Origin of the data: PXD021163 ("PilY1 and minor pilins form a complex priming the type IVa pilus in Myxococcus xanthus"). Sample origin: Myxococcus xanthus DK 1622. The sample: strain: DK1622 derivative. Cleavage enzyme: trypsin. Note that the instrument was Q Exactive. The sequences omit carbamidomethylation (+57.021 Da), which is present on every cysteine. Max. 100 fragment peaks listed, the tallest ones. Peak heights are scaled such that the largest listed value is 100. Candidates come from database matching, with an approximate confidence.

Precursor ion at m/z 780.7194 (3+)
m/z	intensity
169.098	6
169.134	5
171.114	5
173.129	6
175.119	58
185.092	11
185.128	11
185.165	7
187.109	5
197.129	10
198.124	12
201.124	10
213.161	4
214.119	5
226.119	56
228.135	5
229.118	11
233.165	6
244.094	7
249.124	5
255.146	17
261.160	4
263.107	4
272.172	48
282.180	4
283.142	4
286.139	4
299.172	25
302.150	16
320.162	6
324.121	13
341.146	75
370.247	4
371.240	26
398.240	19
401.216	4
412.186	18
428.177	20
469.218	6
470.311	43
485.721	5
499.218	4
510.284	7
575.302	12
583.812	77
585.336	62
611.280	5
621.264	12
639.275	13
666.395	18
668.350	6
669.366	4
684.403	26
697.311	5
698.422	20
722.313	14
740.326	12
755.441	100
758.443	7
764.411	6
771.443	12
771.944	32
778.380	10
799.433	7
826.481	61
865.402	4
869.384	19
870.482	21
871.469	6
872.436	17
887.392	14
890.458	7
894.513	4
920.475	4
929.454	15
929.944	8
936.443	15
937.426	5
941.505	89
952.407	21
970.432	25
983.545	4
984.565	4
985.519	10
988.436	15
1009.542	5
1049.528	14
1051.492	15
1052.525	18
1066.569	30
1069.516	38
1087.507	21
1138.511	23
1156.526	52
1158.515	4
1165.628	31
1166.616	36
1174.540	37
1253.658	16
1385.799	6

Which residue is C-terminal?
Arginine, i.e. R.

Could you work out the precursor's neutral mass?
First m/z − 1.00728, then × 3: 2339.136 Da.

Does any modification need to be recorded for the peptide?
No reportable modification.

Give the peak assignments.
{"y7": 755.44, "y9": 941.51, "y11++": 583.81, "int PQD": 341.15, "y5": 585.34, "y8": 826.48, "y1": 175.12, "int PQ": 226.12, "b11-H2O": 1156.53, "y2": 272.17, "y4": 470.31, "b11": 1174.54, "y11": 1166.62, "y3": 371.24, "b9-H2O": 970.43, "b10": 1087.51, "y6": 698.42, "int SPQD": 428.18, "b8-H2O": 869.38, "int PQDA": 412.19, "y2-NH3": 255.15, "y12": 1253.66, "b9": 988.44, "b8": 887.39, "b7-H2O": 722.31, "b6": 639.28, "y11-NH3++": 575.30, "b7": 740.33, "b6-H2O": 621.26, "int PQ-CO": 198.12, "int SP": 185.09, "int LD": 229.12, "int TV": 201.12, "int VP": 197.13, "int QD": 244.09, "int TV-CO": 173.13, "int VS-H2O": 169.10, "y13-NH3++": 668.35, "a6": 611.28, "int VP-CO": 169.13, "int VS": 187.11, "b9-H2O++": 485.72, "int TF": 249.12, "int GL": 171.11, "int GLD": 286.14}

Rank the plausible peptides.
EDGTVHTFTVSPQDAGLDVVPR
How sure: 99%